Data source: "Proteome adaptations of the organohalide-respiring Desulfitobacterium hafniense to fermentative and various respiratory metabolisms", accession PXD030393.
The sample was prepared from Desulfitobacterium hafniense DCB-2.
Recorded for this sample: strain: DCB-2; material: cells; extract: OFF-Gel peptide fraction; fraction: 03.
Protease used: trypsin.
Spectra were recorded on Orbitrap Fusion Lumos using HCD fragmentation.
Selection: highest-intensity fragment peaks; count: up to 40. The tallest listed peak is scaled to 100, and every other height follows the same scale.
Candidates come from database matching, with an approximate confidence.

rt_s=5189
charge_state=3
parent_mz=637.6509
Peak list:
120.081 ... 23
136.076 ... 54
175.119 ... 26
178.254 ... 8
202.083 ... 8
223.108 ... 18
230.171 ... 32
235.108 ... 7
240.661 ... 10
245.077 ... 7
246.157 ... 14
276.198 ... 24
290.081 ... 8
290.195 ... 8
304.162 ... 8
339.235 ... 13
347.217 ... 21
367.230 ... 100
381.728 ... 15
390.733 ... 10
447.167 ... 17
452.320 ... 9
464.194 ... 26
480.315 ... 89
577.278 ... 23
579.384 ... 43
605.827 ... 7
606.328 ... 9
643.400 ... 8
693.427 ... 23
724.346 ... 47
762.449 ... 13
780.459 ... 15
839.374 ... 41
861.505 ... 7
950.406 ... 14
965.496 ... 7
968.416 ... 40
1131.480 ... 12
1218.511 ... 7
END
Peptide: [TMT6plex]-HLVNSYEDFLC[Carbamidomethyl]ER, almost certain
Mods: a TMT 6/10/11-plex tag on the N-terminus and carbamidomethylation on C11
Formula: C81[13C]4H128N21[15N]O26S
Theoretical neutral mass: 1909.9195 Da
Mass error: +5.9 ppm
Share of listed intensity explained: 87%
Protein match: Radical SAM domain protein (Dhaf_4341, B8FUS6)
Organism: Desulfitobacterium hafniense
Termini: one end was not made by the enzyme
Assignments:
m/z 175.119: y1
m/z 304.162: y2
m/z 464.194: y3
m/z 577.278: y4
m/z 724.346: y5
m/z 839.374: y6
m/z 968.416: y7
m/z 1131.480: y8
m/z 1218.511: y9
m/z 367.230: b1
m/z 480.315: b2
m/z 240.661: b2++
m/z 579.384: b3
m/z 290.195: b3++
m/z 693.427: b4
m/z 347.217: b4++
m/z 780.459: b5
m/z 390.733: b5++
m/z 447.167: y3-NH3
m/z 950.406: y7-H2O
m/z 762.449: b5-H2O
m/z 381.728: b5-H2O++
m/z 339.235: a1
m/z 452.320: a2
m/z 202.083: int NS
m/z 245.077: int ED
m/z 290.081: int C[Carbamidomethyl]E
m/z 120.081: immonium F
m/z 136.076: immonium Y
m/z 230.171: tag ion